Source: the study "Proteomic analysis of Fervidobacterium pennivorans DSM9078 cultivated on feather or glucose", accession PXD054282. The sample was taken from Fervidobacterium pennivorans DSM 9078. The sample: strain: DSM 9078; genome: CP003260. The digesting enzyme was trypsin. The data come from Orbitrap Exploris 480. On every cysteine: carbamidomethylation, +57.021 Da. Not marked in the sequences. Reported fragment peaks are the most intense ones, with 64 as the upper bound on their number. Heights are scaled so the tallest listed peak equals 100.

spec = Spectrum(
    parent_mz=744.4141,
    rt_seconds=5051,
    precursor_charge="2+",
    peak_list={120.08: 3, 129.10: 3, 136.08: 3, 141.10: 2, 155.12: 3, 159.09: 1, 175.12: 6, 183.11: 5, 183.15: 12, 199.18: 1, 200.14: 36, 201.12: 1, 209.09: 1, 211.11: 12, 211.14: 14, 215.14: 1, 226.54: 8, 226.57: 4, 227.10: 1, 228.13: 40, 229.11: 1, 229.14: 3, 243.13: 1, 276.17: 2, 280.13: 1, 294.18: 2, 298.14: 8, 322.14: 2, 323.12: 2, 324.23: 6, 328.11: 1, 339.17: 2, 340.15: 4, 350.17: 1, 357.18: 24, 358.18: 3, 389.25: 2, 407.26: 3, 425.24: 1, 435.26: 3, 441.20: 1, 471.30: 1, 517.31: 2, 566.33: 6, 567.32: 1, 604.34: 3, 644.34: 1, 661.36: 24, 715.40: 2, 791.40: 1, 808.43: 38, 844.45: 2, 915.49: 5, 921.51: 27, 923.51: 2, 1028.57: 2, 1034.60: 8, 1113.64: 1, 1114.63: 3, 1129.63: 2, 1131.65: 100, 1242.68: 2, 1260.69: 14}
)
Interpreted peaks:
  175.12 y1
  276.17 y2
  389.25 y3
  517.31 y4
  604.34 y5
  661.36 y6
  808.43 y7
  921.51 y8
  1034.60 y9
  1131.65 y10
  566.33 y10^2+
  1260.69 y11
  228.13 b2
  357.18 b3
  644.34 y6-17
  791.40 y7-17
  1113.64 y10-18
  1114.63 y10-17
  1242.68 y11-18
  211.11 b2-17
  339.17 b3-18
  340.15 b3-17
  200.14 a2
  183.15 internal PL-28
  209.09 internal EP-18
  211.14 internal PL
  215.14 internal IT
  227.10 internal EP
  243.13 internal LE
  324.23 internal PLL
  471.30 internal PLLF
  120.08 Imm-F
Candidates:
#1 NLEPLLFGSQITR - 0.50
#2 NLEPLLFGSQLTR - 0.50
Leucine and isoleucine cannot be told apart here.
Measured neutral mass: 1486.814 Da
Likely interfering peptide: IDETLAEVEQALR (2+), giving y7 844.45, y8 915.49, y9 1028.57, y10 1129.63